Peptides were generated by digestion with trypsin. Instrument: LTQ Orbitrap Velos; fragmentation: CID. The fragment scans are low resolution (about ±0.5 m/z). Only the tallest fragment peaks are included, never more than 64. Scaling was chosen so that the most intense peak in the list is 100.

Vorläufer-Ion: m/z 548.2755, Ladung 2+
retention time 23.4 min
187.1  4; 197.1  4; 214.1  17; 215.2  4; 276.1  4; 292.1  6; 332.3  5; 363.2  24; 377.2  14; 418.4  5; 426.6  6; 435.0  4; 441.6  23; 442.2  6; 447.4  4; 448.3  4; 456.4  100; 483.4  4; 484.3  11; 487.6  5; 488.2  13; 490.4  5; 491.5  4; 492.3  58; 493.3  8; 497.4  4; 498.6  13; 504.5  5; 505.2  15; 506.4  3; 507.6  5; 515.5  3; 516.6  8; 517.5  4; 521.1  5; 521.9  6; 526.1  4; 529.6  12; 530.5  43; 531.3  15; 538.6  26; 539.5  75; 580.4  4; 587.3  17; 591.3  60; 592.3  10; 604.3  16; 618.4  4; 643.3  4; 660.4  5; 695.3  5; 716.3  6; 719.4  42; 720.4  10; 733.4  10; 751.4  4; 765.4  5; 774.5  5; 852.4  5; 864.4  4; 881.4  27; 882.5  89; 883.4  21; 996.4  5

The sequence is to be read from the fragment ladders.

The precursor m/z of 548.2755 at charge 2+ translates to a neutral mass of 1094.536 Da.

y fragments, read from the C-terminus, starting with one water and one proton (19.018):
y2 276.1: +257.1 = a gap, perhaps A + W, or E + K/Q, or R + T
y3 363.2: +87.1 = S
y4 492.3: +129.1 = E
y5 591.3: +99.0 = V
y6 719.4: +128.1 = K/Q
y7 882.5: +163.1 = Y
y8 996.4: +113.9 = N
Going from the last y ion to the whole peptide (MH+): 99.1 = V

Take a proton (1.007) as the start and read the b series from the N-terminus:
b2 214.1: +213.1 = a gap, perhaps G + R, or N + V
b3 377.2: +163.1 = Y
b4 505.2: +128.0 = K/Q
b5 604.3: +99.1 = V
b6 733.4: +129.1 = E
Final b -> MH+ less water: 344.1 = a gap of unknown composition

Combined: VNY(K/Q)VES[257.1]. These steps give only the mass of each gap.

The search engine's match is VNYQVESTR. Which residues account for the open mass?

TR weighs 257.149, for the gap of 257.1.
Peptide mass: 1094.536 Da (calculated).

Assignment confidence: 0.99
Labelled peaks:
  197.1 b2-17
  214.1 b2
  276.1 y2
  363.2 y3
  377.2 b3
  441.6 y7^2+
  488.2 b4-17
  492.3 y4
  493.3 y4 iso1
  498.6 y8^2+
  505.2 b4
  506.4 b4 iso1
  539.5 p-18^2+
  587.3 b5-17
  591.3 y5
  592.3 y5 iso1
  604.3 b5
  716.3 b6-17
  719.4 y6
  720.4 y6 iso1
  733.4 b6
  864.4 y7-18
  882.5 y7
  883.4 y7 iso1
  996.4 y8